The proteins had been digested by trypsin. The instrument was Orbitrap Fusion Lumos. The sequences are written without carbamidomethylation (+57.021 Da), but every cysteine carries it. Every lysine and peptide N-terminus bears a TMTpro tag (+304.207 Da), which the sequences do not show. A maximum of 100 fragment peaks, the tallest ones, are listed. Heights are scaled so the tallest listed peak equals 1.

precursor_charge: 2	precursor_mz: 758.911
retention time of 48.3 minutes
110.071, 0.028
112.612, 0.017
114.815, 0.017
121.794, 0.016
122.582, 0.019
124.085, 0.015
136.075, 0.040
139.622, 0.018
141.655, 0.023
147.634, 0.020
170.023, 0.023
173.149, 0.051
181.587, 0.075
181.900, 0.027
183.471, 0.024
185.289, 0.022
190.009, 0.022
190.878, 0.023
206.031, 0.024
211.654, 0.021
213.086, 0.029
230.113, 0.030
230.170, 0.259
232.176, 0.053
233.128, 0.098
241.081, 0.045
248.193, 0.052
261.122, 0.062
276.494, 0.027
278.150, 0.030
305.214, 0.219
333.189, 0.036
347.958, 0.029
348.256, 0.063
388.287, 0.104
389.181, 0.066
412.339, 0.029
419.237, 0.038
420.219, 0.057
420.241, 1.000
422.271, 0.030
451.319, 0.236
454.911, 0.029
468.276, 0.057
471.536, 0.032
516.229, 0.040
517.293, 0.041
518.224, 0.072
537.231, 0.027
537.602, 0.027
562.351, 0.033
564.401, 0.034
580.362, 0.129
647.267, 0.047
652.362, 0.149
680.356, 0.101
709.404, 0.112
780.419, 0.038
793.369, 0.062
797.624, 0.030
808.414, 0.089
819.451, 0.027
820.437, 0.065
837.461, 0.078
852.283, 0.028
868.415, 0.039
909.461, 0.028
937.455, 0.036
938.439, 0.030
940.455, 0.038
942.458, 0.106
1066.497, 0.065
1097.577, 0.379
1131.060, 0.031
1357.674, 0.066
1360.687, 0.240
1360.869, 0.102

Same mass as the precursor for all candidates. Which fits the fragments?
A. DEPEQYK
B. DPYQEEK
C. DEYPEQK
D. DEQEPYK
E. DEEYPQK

Which one? B, DPYQEEK. Matched b and y ions by option: 4 for A, 12 for B, 5 for C, 4 for D and 5 for E.

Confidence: firm, 99%
What each peak is: Y immonium at 136.075, int PY-CO at 233.128, int PY at 261.122, tag ion at 305.214, int PYQ at 389.181, y4++ at 419.237, b1 at 420.241, y1 at 451.319, b2 at 517.293, int PYQE at 518.224, y2-H2O at 562.351, y2 at 580.362, int PYQEE at 647.267, a3 at 652.362, b3 at 680.356, y3 at 709.404, a4 at 780.419, b4 at 808.414, y4-H2O at 819.451, y4-NH3 at 820.437, y4 at 837.461, a5 at 909.461, b5 at 937.455, b6 at 1066.497, y6 at 1097.577